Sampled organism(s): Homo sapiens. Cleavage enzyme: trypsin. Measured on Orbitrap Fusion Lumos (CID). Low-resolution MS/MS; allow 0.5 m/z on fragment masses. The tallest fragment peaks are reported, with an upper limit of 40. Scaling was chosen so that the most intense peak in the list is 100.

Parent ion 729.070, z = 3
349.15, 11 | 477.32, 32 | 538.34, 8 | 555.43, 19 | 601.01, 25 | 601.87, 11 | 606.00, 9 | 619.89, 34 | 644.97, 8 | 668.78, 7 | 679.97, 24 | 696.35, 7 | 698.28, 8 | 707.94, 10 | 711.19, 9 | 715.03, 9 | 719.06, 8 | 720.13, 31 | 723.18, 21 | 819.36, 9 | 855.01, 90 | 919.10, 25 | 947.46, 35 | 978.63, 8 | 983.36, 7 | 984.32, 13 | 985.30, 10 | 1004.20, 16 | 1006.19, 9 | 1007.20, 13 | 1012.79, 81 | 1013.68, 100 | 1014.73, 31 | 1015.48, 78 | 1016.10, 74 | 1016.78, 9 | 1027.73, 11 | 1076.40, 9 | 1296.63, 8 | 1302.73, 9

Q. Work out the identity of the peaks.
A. y9 at 947.46, b6 2+ at 619.89, b2 at 477.32, b12 2+ at 919.10, p-H2O 3+ at 723.18, b5 2+ at 555.43, y3 at 349.15, b14 2+ at 1006.19, b10 2+ at 819.36, y10 at 1076.40, b8 2+ at 719.06, b7 2+ at 668.78

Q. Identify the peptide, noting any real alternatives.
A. [TMTpro]-GDSLK[TMTpro]EPTSIAESSR - secure, 99%

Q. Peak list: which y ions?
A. y3, y9 and y10.